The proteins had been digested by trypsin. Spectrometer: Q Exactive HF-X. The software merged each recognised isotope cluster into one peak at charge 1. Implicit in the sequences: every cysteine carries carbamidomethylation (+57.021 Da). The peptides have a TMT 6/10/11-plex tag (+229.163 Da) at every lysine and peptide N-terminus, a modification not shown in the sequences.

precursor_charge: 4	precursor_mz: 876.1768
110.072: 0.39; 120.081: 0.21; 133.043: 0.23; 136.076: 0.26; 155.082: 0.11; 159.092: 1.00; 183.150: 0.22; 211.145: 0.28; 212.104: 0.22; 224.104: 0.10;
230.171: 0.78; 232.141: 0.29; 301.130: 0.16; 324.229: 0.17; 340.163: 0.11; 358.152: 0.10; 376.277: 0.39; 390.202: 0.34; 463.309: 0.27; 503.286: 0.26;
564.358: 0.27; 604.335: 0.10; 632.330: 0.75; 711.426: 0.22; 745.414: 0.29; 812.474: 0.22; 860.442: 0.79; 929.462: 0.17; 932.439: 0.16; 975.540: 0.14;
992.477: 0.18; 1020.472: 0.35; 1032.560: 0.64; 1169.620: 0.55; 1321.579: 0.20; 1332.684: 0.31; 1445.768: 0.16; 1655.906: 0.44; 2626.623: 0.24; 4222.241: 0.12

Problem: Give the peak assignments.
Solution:
376.277 y1
463.309 y2
564.358 y3
711.426 y4
812.474 y5
975.540 y6
1032.560 y7
1169.620 y8
1332.684 y9
1445.768 y10
1655.906 y12
390.202 b1
503.286 b2
632.330 b3
745.414 b4
860.442 b5
1020.472 b6
1321.579 b8
604.335 a3
992.477 a6
155.082 GP internal
183.150 PI-CO internal
211.145 PI internal
212.104 PN internal
301.130 YH internal
324.229 PII internal
340.163 PNQ internal
358.152 YHG internal
110.072 imm H
120.081 imm F
133.043 imm C(cam)
136.076 imm Y
159.092 imm W
230.171 whole tag

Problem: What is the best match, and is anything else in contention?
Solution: CLELDCWDGPNQEPIIYHGYTFTSK (confidence 99%)

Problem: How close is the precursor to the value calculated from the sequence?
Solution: Theoretical m/z 876.1769; mass error -0.2 ppm.

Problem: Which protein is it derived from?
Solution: 1-phosphatidylinositol 4,5-bisphosphate phosphodiesterase delta-1 (PLCD1, P51178), residues 339 to 363.

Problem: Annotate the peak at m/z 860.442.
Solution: At m/z 860.442 the ion is b5, which denotes the first 5 residues (CLELD), charge 1+.